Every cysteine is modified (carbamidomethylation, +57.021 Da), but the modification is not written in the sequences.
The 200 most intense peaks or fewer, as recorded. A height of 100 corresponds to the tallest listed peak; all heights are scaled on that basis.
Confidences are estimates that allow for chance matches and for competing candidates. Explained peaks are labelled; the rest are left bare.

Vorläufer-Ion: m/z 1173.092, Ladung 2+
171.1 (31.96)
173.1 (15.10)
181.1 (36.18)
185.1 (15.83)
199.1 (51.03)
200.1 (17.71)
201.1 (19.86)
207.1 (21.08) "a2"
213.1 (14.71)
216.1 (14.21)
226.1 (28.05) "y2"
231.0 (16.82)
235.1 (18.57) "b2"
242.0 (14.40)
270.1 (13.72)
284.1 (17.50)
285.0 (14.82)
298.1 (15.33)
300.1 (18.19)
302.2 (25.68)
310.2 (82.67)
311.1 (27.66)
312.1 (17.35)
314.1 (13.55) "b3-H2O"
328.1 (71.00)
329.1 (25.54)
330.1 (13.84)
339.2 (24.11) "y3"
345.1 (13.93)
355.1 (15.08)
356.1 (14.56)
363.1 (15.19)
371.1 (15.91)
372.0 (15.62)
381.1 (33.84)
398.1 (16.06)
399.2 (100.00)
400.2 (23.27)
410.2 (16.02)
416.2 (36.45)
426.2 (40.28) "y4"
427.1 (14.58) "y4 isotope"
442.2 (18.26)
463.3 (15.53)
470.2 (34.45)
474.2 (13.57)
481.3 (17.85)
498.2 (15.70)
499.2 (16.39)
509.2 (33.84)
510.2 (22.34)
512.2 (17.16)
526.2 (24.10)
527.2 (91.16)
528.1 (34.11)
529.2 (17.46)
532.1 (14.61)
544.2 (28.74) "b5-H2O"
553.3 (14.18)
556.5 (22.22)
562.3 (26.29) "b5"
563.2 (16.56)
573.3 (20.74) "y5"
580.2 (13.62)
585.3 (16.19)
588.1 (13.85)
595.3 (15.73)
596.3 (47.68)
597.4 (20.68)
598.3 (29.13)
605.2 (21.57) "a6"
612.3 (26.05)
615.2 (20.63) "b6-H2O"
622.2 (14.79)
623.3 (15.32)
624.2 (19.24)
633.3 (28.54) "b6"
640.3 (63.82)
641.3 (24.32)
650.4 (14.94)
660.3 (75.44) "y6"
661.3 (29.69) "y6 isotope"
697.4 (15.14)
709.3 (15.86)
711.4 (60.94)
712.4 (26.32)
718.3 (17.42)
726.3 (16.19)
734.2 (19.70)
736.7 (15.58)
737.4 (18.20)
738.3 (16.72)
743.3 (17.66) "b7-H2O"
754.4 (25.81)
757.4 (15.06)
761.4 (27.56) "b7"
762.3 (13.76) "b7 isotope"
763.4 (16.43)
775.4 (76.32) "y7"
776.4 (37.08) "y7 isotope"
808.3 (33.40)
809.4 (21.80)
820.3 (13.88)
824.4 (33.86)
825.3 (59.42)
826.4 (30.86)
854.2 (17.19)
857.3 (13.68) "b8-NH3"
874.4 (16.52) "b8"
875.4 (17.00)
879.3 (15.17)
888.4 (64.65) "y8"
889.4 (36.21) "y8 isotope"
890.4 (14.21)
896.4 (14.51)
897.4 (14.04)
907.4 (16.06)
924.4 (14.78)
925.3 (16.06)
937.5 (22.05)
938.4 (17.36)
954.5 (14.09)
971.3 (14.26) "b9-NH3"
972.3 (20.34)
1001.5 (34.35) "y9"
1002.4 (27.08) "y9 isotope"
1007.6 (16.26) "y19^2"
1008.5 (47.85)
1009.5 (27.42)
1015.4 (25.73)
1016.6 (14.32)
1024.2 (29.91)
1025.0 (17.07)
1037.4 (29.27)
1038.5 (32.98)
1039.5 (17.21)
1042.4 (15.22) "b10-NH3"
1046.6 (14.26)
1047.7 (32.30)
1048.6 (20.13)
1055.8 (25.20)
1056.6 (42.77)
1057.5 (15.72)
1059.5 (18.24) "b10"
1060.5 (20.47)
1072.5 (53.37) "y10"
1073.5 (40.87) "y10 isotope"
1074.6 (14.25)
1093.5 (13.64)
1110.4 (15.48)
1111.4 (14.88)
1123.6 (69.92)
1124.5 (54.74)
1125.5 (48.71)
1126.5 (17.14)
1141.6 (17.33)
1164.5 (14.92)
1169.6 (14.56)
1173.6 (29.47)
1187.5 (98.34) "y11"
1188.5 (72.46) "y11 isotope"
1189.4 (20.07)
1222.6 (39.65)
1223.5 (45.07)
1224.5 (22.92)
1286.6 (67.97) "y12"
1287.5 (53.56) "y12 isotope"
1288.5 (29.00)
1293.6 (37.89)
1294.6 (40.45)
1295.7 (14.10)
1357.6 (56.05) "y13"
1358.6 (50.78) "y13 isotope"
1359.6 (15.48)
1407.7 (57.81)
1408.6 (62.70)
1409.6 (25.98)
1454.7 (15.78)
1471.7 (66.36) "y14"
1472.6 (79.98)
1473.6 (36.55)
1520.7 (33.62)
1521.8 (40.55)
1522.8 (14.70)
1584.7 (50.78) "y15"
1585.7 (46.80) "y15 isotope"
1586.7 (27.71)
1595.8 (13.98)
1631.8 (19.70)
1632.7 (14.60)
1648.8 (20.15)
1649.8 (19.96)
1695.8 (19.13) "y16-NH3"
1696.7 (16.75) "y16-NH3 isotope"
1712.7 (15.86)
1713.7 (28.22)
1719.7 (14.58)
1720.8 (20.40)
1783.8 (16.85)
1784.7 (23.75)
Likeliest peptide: YAPTEAQLNAVDALIDSM(+15.99)SLAK(+8.01)
How sure: 0.99
Modifications: oxidation on M18 and a heavy SILAC label on K22
Elemental formula: C95[13C]6H165N23[15N]2O36S
Explained intensity: 28%
Protein: X-ray repair cross-complementing protein 5 (XRCC5, P13010)
Location: 444-465
Taxon: Homo sapiens
Precursor neutral mass: 2344.169 Da
Order taken from the database: Y1-A2, T4-E5, A21-K22

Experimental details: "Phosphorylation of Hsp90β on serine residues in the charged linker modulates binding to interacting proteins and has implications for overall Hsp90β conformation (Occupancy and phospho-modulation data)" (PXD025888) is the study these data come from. Sample from Homo sapiens. What were the spectra measured on? Orbitrap Fusion. MS2 resolution: low (0.5 m/z tolerance).